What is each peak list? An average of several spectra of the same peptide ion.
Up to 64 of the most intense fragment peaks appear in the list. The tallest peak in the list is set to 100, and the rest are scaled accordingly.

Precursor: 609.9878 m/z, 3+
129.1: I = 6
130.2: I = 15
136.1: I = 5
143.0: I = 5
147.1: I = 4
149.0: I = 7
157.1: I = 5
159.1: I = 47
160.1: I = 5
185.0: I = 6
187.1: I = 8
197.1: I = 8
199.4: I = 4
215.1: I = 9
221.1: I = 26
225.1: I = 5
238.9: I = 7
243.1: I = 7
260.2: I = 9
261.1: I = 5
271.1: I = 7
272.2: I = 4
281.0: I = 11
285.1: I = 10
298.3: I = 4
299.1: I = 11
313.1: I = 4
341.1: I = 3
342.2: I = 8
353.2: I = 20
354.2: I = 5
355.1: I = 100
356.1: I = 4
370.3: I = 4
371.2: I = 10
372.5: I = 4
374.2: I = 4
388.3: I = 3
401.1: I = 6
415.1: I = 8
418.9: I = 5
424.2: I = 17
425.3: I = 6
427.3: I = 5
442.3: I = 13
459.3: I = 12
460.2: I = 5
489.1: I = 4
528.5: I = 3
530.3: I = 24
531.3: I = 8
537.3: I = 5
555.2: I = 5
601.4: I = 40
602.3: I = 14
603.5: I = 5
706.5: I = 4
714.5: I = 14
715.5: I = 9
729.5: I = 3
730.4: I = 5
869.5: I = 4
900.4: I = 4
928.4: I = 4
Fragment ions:
- 129.1: y1-H2O
- 130.2: y1-NH3
- 147.1: y1
- 159.1: W immonium
- 215.1: a2
- 225.1: b2-H2O
- 243.1: b2
- 260.2: y2
- 353.2: b3-H2O
- 370.3: y3-H2O
- 371.2: b3
- 388.3: y3
- 424.2: b4-H2O
- 442.3: b4 or y4-NH3
- 459.3: y4
- 530.3: y5
- 531.3: y5 iso1
- 537.3: b5-H2O
- 555.2: b5
- 601.4: y6
- 602.3: y6 iso1
- 714.5: y7
- 729.5: y13++
- 928.4: b8
Plausible peptides:
1. ELQAIEDEWLAAAQLK (99%)
PTMs: none | Intensity explained: 47% | Bonds covered: 11 of 15

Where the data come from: Taxonomy: Zea mays. The spectra were recorded with HCD fragmentation. The fragment scans are low resolution (about ±0.5 m/z).